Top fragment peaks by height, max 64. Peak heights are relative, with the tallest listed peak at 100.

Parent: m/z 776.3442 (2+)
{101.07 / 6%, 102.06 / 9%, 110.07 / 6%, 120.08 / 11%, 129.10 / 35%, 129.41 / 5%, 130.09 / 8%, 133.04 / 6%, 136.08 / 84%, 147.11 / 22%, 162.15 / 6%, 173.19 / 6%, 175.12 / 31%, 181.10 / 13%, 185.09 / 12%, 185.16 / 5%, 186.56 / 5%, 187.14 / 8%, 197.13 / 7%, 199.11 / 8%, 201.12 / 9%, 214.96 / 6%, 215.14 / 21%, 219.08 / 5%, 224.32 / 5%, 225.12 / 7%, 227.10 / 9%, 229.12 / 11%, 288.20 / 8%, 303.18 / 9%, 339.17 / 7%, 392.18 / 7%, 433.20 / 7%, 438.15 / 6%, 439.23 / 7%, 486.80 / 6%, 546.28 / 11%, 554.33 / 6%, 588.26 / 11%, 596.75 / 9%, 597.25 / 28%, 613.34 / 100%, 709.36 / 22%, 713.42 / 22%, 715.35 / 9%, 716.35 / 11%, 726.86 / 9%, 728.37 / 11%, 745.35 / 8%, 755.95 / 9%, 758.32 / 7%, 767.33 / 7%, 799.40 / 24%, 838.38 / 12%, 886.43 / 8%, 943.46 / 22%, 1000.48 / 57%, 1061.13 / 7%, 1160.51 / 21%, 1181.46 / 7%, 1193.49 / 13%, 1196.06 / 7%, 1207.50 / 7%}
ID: LDYC(+57.02)GGSGEPGGVQR [99%]
Chemical formula: C63H98N20O24S
Monoisotopic mass: 1550.6784 Da
Explained intensity: 49%
Organism: Homo sapiens
Peaks accounted for:
{101.07 / 6% = imm(Q), 102.06 / 9% = imm(E), 110.07 / 6% = none, 120.08 / 11% = none, 129.10 / 35% = none, 129.41 / 5% = none, 130.09 / 8% = none, 133.04 / 6% = imm(C(cam)), 136.08 / 84% = imm(Y), 147.11 / 22% = none, 162.15 / 6% = none, 173.19 / 6% = none, 175.12 / 31% = y1, 181.10 / 13% = none, 185.09 / 12% = none, 185.16 / 5% = none, 186.56 / 5% = none, 187.14 / 8% = none, 197.13 / 7% = none, 199.11 / 8% = int. EP-CO, 201.12 / 9% = a2, 214.96 / 6% = none, 215.14 / 21% = none, 219.08 / 5% = none, 224.32 / 5% = none, 225.12 / 7% = none, 227.10 / 9% = int. EP, 229.12 / 11% = b2, 288.20 / 8% = none, 303.18 / 9% = y2, 339.17 / 7% = none, 392.18 / 7% = b3, 433.20 / 7% = none, 438.15 / 6% = none, 439.23 / 7% = int. PGGVQ, 486.80 / 6% = none, 546.28 / 11% = none, 554.33 / 6% = none, 588.26 / 11% = none, 596.75 / 9% = none, 597.25 / 28% = none, 613.34 / 100% = y6, 709.36 / 22% = none, 713.42 / 22% = none, 715.35 / 9% = none, 716.35 / 11% = none, 726.86 / 9% = none, 728.37 / 11% = none, 745.35 / 8% = none, 755.95 / 9% = none, 758.32 / 7% = none, 767.33 / 7% = prec-H2O 2+, 799.40 / 24% = y8, 838.38 / 12% = none, 886.43 / 8% = y9, 943.46 / 22% = y10, 1000.48 / 57% = y11, 1061.13 / 7% = none, 1160.51 / 21% = y12, 1181.46 / 7% = none, 1193.49 / 13% = none, 1196.06 / 7% = none, 1207.50 / 7% = none}

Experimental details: The sample analysed here came from Homo sapiens. Experimental condition: material: cell line; strain: DOV13. Digestion enzyme: trypsin. The method of fragmentation was HCD.